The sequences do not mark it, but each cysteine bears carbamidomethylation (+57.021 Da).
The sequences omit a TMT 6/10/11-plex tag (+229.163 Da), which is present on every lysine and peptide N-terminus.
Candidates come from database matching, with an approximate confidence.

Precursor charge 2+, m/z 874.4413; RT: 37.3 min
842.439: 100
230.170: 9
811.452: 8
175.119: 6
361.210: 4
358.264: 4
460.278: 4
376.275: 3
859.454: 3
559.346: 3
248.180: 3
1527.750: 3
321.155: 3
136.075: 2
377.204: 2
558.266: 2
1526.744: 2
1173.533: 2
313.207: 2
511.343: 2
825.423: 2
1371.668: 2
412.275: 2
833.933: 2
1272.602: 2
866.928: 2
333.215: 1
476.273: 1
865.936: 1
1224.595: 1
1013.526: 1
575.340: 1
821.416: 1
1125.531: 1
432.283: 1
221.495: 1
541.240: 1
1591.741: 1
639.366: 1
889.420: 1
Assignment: M[Oxidation]VVGQDMAIGYYR
P(correct): 65%
Next best: MVVGQDM[Oxidation]AIGYYR - 25%
The site of the modification is ambiguous.
Observed mass: 1746.868 Da
Fragment annotation under the best match:
842.439: 100 parent-CH4SO++
230.170: 9 tag ion
811.452: 8 b6-CH4SO+
175.119: 6 y1+
361.210: 4 n/a
358.264: 4 n/a
460.278: 4 n/a
376.275: 3 n/a
859.454: 3 n/a
559.346: 3 n/a
248.180: 3 n/a
1527.750: 3 n/a
321.155: 3 y2-NH3+
136.075: 2 imm. Y
377.204: 2 b1+
558.266: 2 y4+
1526.744: 2 n/a
1173.533: 2 y10+
313.207: 2 n/a
511.343: 2 b3-CH4SO+
825.423: 2 n/a
1371.668: 2 y12+
412.275: 2 b2-CH4SO+
833.933: 2 n/a
1272.602: 2 y11+
866.928: 2 n/a
333.215: 1 n/a
476.273: 1 b2+
865.936: 1 n/a
1224.595: 1 n/a
1013.526: 1 b8-CH4SO+
575.340: 1 b3+
821.416: 1 n/a
1125.531: 1 n/a
432.283: 1 n/a
221.495: 1 n/a
541.240: 1 y4-NH3+
1591.741: 1 n/a
639.366: 1 n/a
889.420: 1 n/a

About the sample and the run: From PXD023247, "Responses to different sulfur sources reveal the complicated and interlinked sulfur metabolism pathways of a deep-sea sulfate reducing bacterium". The sample is from Oceanidesulfovibrio marinus. Recorded for this sample: run type: fraction series; strain: CS1; material: cells. Enzyme used for proteolysis: trypsin. Precursors were fragmented using HCD; instrument: Q Exactive Plus.